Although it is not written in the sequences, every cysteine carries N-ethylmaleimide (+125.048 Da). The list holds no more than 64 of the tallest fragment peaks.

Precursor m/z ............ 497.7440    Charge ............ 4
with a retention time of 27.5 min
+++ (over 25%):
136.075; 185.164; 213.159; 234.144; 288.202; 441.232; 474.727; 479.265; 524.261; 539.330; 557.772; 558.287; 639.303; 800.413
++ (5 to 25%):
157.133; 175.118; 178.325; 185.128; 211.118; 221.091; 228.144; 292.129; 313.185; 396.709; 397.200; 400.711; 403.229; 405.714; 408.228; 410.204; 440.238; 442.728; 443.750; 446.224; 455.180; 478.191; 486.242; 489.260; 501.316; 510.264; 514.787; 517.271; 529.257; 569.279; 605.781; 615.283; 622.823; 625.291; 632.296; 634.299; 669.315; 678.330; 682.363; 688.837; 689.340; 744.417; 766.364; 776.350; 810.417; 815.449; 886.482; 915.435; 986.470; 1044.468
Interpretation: GRGTGGEEESAAAAGWTRPK, 90%
PTMs: none
Calculated monoisotopic mass: 1986.9508 Da
Explained intensity: 13%
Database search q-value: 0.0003
Source protein: non-specific serine/threonine protein kinase (FGENESH: predicted gene_13.12, A0A0K3CT02)
Location: 297-316
Order not shown by the fragments: G1-G6, E9-S10, G15-W16, T17-K20
Fragment assignments: 501.316 [y4], 744.417 [y6], 815.449 [y7], 408.228 [y7^2+], 886.482 [y8], 443.750 [y8^2+], 479.265 [y9^2+], 514.787 [y10^2+], 622.823 [y12^2+], 486.242 [b6], 615.283 [b7], 678.330 [y13-18^2+]

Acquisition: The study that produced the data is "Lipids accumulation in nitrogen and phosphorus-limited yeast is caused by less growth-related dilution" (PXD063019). Species in the dataset: Yarrowia lipolytica and Rhodotorula toruloides. Sample details: strain: IFO0880; material: cells; method: label-free data-dependent acquisition, Orbitrap Fusion Lumos. Proteins were digested with trypsin. Fragment ions were generated by HCD.